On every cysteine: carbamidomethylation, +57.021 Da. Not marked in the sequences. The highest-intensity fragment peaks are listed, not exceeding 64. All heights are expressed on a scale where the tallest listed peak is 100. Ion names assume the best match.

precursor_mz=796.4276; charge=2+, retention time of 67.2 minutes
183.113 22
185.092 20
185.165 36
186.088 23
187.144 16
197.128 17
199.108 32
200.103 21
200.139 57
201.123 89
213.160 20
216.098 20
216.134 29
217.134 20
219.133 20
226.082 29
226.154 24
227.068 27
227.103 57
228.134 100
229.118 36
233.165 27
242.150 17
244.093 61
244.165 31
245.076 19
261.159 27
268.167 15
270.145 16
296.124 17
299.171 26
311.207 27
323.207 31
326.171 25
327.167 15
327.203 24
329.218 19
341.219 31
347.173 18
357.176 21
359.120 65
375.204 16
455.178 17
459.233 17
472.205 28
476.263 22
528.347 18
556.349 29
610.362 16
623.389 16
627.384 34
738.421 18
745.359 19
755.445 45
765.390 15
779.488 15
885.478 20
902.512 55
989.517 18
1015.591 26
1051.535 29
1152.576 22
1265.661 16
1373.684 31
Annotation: {"199.108": "b(2)-NH3", "201.123": "y(2)-H2O", "216.134": "b(2)", "219.133": "y(2)", "299.171": "internal NLA", "311.207": "b(3)-H2O", "329.218": "b(3)", "341.219": "internal LNL", "347.173": "internal AQF", "357.176": "internal LNE", "359.120": "internal NED", "375.204": "internal FLN", "472.205": "internal LNED", "528.347": "a(5)", "556.349": "b(5)", "610.362": "b(6)-NH3", "627.384": "b(6)", "738.421": "b(7)-NH3", "755.445": "b(7)", "885.478": "b(8)-NH3", "902.512": "b(8)", "1015.591": "b(9)", "1373.684": "b(12)"}
Proposed peptide: SKLNLAQFLNEDLS, 0.90
Modifications: none | Chemical formula: C70H114N18O24 | Monoisotopic mass: 1590.8253 Da | Mass error: +9.6 ppm | Matched intensity: 40% | Bond coverage: 8 of 13 | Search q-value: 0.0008 | From protein: Condensin complex subunit 3 (NCAPG, Q9BPX3) | Residues whose order the peaks leave open: S1-K2, N4-L5, N10-D12, L13-S14

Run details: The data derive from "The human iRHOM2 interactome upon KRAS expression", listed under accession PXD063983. Biological source: Homo sapiens. Experimental condition: material: cells (anti-HA immunoprecipitate); genotype: HA-iRhom2 wild type; treatment: GFP control; medium: DMEM high glucose with 10% FBS; extract: anti-HA pull-down, on-bead tryptic digest. Enzymatic digestion was performed using trypsin. MS/MS on Q Exactive, fragmentation by HCD.